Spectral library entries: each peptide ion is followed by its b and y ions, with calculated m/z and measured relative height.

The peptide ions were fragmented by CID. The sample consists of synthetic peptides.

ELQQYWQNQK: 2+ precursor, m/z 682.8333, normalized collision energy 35
243.134 20 b2
275.171 50 y2
371.193 60 b3
389.214 460 y3
497.741 50 y7++
499.251 110 b4
517.273 629 y4
561.770 220 y8++
618.312 50 y9++
662.314 260 b5
703.352 999 y5
848.394 180 b6
866.416 609 y6
976.452 150 b7
994.474 390 y7
1090.495 40 b8
1122.533 30 y8
1218.554 60 b9

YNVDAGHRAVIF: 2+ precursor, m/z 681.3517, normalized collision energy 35
278.114 60 b2
279.170 50 y2
377.182 20 b3
435.751 50 y8++
457.217 20 b8++
492.209 210 b4
493.264 130 y9++
542.270 639 b10++
542.799 360 y10++
563.246 40 b5
598.812 999 b11++
599.820 480 y11++
605.377 140 y5
620.267 50 b6
742.436 40 y6
757.326 30 b7
799.457 100 y7
870.494 130 y8
913.427 50 b8
984.465 40 b9
985.521 150 y9
1083.533 120 b10
1084.590 90 y10
1196.617 10 b11

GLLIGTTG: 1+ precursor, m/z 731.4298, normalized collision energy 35
284.197 211 b3
397.281 338 b4
448.240 450 y5
454.302 169 b5
555.350 619 b6
561.324 225 y6
656.398 999 b7

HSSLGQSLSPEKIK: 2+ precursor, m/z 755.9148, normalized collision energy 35
225.098 95 b2
260.197 63 y2
312.130 32 b3
388.292 95 y3
407.755 95 y7++
425.214 79 b4
482.236 48 b5
497.751 32 b10++
515.301 16 y9++
517.334 32 y4
543.811 32 y10++
600.353 79 y11++
610.294 190 b6
614.387 428 y5
626.320 48 b12++
643.869 111 y12++
682.862 999 b13++
687.385 619 y13++
697.326 95 b7
701.419 365 y6
810.410 254 b8
814.503 127 y7
897.442 523 b9
901.535 301 y8
994.495 16 b10
1029.594 63 y9
1086.615 412 y10
1123.538 285 b11
1199.699 222 y11
1251.633 222 b12
1286.731 571 y12
1364.717 79 b13
1373.763 111 y13

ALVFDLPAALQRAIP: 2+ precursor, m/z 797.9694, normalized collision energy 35
648.377 30 b12++
659.376 20 b6
683.896 500 b13++
740.438 999 b14++
936.562 20 y9
1366.784 20 b13
1479.868 20 b14

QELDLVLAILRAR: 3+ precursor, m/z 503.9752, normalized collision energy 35
258.108 38 b2
314.716 77 y5++
350.235 154 y6++
406.777 768 y7++
456.311 615 y8++
486.219 461 b4
512.853 692 y9++
570.367 999 y10++
626.909 807 y11++
628.425 115 y5
632.885 154 b11++
668.403 38 b12++
691.430 77 y12++

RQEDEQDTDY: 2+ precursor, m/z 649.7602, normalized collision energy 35
285.167 20 b2
297.108 170 y2
329.643 10 b5++
398.156 80 y3
414.210 50 b3
451.186 70 b7++
501.710 90 b8++
513.183 110 y4
529.237 80 b4
559.223 999 b9++
641.241 360 y5
658.279 120 b5
770.284 40 y6
786.338 250 b6
885.311 20 y7
901.365 200 b7
1002.412 350 b8
1014.353 20 y8
1117.439 350 b9

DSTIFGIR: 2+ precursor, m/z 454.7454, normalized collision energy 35
175.119 90 y1
203.066 60 b2
288.203 40 y2
303.192 10 y5++
304.114 60 b3
345.224 779 y3
353.716 90 y6++
397.232 10 y7++
417.198 330 b4
492.293 999 y4
564.266 140 b5
605.377 240 y5
621.288 20 b6
706.425 210 y6
734.372 50 b7